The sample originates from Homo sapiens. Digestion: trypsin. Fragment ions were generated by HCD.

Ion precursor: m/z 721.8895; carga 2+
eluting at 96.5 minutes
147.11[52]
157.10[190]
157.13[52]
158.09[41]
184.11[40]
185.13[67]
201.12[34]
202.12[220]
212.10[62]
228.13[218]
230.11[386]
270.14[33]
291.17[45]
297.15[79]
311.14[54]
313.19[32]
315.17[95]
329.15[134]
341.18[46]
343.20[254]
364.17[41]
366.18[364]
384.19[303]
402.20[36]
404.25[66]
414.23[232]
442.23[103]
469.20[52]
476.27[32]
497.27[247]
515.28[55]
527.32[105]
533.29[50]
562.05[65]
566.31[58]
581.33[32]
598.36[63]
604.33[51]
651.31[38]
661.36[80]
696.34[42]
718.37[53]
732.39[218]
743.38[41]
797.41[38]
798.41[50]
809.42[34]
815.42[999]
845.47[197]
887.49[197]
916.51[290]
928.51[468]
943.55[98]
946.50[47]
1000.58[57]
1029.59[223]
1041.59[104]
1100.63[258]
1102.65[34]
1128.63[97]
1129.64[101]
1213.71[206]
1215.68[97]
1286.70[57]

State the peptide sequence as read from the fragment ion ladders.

The precursor ion (m/z 721.8895, charge 2+) has a neutral mass of 1441.764 Da.

From a start of water plus a proton (19.018), the y ions read from the C-terminal end:
y1 147.11: +128.09 = K
y(n) 476.27: +329.16 = a stretch that the mass alone does not identify
y(n) 604.33: +128.06 = possibly Q, or A + G (order not shown)
y(n) 718.37: +114.04 = N
y(n) 815.42: +97.05 = P
y(n) 928.51: +113.09 = L/I
y(n) 1041.59: +113.08 = L/I
y(n) 1128.63: +87.04 = S
y(n) 1286.70: +158.07 = possibly A + S, or G + T (order not shown)
Difference between MH+ and the last y ion: 156.07 = possibly G + V (order not shown)

The b-ion series, read from the N-terminus, with a start of 1.007 (one proton):
b(n) 157.10: +156.09 = possibly R, or G + V (order not shown)
b(n) 228.13: +71.03 = A
b(n) 315.17: +87.04 = S
b(n) 402.20: +87.03 = S
b(n) 515.28: +113.08 = L/I

Result: [gap 156.09]ASSLLPN[gap 128.06][gap 329.16]K, incomplete where a mass is shown. L = Leu or Ile.

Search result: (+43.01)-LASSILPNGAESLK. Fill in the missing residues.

156.09 = (+43.01)-L (calculated 156.090)
128.06 = GA (calculated 128.059)
329.16 = ESL (calculated 329.159)
Peptide mass: 1441.778 Da (calculated).

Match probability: 90%
Fragment matches: 147.11: y1, 157.10: b1, 184.11: PN-CO internal, 201.12: SI internal, 212.10: PN internal, 228.13: b2, 297.15: b3-H2O, 315.17: b3, 384.19: b4-H2O, 402.20: b4, 469.20: PNGAE internal, 476.27: y4, 497.27: b5-H2O, 515.28: b5, 604.33: y6, 718.37: y7, 797.41: y8-H2O, 815.42: y8, 928.51: y9, 1041.59: y10, 1128.63: y11, 1129.64: y11 M+1, 1286.70: y13